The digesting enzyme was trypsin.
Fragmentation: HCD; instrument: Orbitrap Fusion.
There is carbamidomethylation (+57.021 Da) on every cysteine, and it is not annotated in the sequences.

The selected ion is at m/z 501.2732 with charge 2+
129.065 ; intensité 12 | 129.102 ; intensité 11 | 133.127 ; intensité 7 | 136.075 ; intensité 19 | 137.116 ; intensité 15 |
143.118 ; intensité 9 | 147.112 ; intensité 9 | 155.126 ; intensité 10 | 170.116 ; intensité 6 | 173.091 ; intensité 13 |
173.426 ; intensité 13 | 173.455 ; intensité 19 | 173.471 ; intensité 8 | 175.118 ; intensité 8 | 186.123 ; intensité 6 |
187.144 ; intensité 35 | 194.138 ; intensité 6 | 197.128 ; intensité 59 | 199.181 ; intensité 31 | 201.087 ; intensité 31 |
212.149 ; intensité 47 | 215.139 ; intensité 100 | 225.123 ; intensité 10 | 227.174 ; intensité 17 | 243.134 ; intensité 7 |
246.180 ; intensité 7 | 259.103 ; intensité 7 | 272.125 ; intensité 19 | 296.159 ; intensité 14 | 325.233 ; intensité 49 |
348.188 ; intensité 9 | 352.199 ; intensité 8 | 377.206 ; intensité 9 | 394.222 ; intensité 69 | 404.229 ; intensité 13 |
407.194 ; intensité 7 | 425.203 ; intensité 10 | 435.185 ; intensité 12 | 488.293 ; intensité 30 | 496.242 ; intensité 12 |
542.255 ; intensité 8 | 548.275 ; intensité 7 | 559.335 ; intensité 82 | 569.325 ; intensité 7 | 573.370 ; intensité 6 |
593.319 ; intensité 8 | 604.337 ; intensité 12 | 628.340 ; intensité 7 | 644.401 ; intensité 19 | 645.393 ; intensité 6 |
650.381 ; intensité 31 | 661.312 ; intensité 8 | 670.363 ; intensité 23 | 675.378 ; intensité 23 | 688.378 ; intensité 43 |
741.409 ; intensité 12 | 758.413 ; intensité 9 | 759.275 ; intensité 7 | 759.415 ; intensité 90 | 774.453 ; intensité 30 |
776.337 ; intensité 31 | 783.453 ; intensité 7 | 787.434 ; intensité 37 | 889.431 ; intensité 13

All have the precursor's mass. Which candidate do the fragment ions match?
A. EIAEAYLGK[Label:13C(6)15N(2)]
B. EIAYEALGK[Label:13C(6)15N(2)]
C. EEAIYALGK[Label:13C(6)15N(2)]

The answer is A. b and y ion matches: 8 for A, 6 for B and 4 for C.

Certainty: 0.99
Assignments: 215.139 (a2) | 759.415 (y7) | 559.335 (y5) | 325.233 (y3) | 212.149 (y2) | 688.378 (y6) | 201.087 (int. AE) | 488.293 (y4) | 670.363 (y6-H2O) | 272.125 (int. AEA) | 136.075 (immonium Y) | 137.116 (y1-H2O) | 296.159 (b3-H2O) | 173.091 (int. AE-CO) | 741.409 (y7-H2O) | 435.185 (int. AEAY) | 496.242 (b5-H2O) | 155.126 (y1) | 225.123 (b2-H2O) | 425.203 (b4-H2O) | 243.134 (b2) | 194.138 (y2-H2O)